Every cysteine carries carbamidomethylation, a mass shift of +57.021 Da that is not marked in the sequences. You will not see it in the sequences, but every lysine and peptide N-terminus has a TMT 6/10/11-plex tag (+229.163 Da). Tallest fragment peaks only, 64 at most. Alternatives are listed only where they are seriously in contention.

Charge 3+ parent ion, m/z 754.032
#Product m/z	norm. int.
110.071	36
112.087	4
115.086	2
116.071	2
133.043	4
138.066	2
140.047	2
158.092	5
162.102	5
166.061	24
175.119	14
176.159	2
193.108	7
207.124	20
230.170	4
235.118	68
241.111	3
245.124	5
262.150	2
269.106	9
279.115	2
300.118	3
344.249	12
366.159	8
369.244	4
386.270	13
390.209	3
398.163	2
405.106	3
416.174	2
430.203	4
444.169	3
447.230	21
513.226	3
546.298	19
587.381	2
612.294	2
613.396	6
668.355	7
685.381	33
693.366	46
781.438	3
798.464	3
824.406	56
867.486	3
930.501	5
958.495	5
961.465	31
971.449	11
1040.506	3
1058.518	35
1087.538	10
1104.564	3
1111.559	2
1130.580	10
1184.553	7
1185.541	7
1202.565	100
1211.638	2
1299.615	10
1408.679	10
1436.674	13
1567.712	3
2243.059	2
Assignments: 175.12 [y1], 262.15 [y2], 390.21 [y4], 447.23 [y5], 546.30 [y6], 693.37 [y7], 824.41 [y8], 961.47 [y9], 1058.52 [y10], 386.27 [b1], 685.38 [b4], 798.46 [b5], 958.50 [b6], 1087.54 [b7], 1202.57 [b8], 1299.62 [b9], 1436.67 [b10], 1567.71 [b11], 158.09 [y1-NH3], 245.12 [y2-NH3], 430.20 [y5-NH3], 1040.51 [y10-H2O], 668.36 [b4-NH3], 781.44 [b5-NH3], 1184.55 [b8-H2O], 1185.54 [b8-NH3], 930.50 [a6], 1408.68 [a10], 207.12 [internal-PH-CO], 235.12 [internal-PH], 241.11 [internal-HM-CO], 269.11 [internal-HM], 279.12 [internal-MF], 300.12 [internal-PSD], 366.16 [internal-PHM], 405.11 [internal-CED], 416.17 [internal-HMF], 513.23 [internal-PHMF], 612.29 [internal-PHMFV], 110.07 [Imm-H], 112.09 [Imm-R-NH3], 133.04 [Imm-C(cam)], 230.17 [whole tag]
Top candidate: RPSDICEDPHMFVGGASR - 99%
Modifications: only the fixed ones
Formula: C92[13C]4H151N28[15N]O30S2
Calculated monoisotopic mass: 2259.0728 Da
Intensity explained: 86%
Protein: Uncharacterized protein (NEMVEDRAFT_v1g243450, A7S7W7)
Measured neutral mass: 2259.074 Da

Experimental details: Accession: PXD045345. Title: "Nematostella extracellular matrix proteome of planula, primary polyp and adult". The sample was obtained from Nematostella vectensis. Recorded for this sample: material: decellularized mesoglea (extracellular matrix). enzyme=trypsin. Acquisition instrument: Q Exactive.